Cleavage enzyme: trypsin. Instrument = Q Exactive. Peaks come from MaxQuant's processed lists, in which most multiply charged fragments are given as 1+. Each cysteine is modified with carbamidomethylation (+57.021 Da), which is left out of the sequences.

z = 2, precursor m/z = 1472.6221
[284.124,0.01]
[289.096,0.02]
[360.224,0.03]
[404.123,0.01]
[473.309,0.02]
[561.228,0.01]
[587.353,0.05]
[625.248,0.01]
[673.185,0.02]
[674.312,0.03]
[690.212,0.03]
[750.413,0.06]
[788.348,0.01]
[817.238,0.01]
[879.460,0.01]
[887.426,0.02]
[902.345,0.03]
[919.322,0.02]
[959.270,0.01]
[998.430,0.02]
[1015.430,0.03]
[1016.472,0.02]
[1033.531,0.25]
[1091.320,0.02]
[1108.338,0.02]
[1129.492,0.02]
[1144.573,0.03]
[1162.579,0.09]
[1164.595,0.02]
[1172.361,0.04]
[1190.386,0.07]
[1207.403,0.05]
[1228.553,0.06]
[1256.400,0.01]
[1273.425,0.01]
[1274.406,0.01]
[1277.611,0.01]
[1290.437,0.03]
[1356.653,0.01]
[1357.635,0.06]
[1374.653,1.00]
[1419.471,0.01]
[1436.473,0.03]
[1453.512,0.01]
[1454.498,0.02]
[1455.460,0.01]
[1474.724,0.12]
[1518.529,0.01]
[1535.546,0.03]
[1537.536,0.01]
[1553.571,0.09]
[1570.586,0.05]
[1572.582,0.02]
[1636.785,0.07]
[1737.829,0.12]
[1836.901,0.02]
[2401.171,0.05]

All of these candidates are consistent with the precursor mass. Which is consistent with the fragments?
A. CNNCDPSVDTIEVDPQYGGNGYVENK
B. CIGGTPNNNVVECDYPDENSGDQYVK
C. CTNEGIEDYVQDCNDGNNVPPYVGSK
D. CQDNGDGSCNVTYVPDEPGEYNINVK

D, CQDNGDGSCNVTYVPDEPGEYNINVK.

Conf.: confident, 99%
Identified fragments: 1374.653 -> y12, 1033.531 -> y9, 1737.829 -> y15, 1553.571 -> b14-NH3, 1162.579 -> y10, 1636.785 -> y14, 1190.386 -> b11-NH3, 1357.635 -> y12-NH3, 750.413 -> y6, 1570.586 -> b14, 1207.403 -> b11, 587.353 -> y5, 690.212 -> b6, 1290.437 -> b12-H2O, 360.224 -> y3, 1144.573 -> y10-H2O, 674.312 -> PGEYNI internal, 473.309 -> y4, 1454.498 -> b13-NH3, 1108.338 -> b10, 289.096 -> b2, 673.185 -> b6-NH3, 1836.901 -> y16, 1091.320 -> b10-NH3, 1356.653 -> y12-H2O, 1453.512 -> b13-H2O, 561.228 -> PGEYN internal, 404.123 -> b3, 625.248 -> PDEPGE internal, 1277.611 -> y11, 817.238 -> b8-NH3, 879.460 -> y7, 284.124 -> EPG internal